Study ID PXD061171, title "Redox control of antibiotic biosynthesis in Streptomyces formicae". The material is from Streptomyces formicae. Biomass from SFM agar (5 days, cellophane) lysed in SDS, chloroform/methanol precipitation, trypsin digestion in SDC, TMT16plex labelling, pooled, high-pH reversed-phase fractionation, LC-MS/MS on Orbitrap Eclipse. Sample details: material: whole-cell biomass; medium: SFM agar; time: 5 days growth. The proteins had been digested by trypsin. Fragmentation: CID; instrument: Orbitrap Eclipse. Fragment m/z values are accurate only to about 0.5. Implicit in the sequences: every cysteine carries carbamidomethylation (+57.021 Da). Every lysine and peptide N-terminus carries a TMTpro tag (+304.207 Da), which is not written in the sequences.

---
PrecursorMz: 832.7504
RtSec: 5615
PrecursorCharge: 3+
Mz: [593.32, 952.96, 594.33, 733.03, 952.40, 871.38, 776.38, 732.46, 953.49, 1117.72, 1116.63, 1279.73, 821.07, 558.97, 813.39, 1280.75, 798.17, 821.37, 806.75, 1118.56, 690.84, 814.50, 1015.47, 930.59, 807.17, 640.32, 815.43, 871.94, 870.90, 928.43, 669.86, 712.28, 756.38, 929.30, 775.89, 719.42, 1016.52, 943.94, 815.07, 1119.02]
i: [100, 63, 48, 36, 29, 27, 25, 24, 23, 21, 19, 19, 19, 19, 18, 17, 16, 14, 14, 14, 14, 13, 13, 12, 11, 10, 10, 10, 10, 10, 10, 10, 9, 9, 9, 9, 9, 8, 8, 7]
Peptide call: IQWVVDAYTTSN(+0.98)GYPYASR [fairly high]
PTMs: deamidation on N12 | Molecular formula: C108[13C]7H167N25[15N]2O35 | Precursor error: +0.0 ppm | Matched intensity: 53% | Backbone bonds with an ion: 9 of 18 | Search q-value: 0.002 | Residues whose order the peaks leave open: I1-W3, D6-A7, P15-R19
Marked peaks:
593.32 y5
952.96 b14(2+)
594.33 y5 M+1
732.46 b3
1116.63 b7
1279.73 b8
558.97 y10(2+) or b7(2+)
813.39 y7
1280.75 b8 M+1
690.84 y12(2+) or b9(2+)
1015.47 y9
930.59 b5
870.90 b13(2+)
928.43 y8
756.38 y6
1016.52 y9 M+1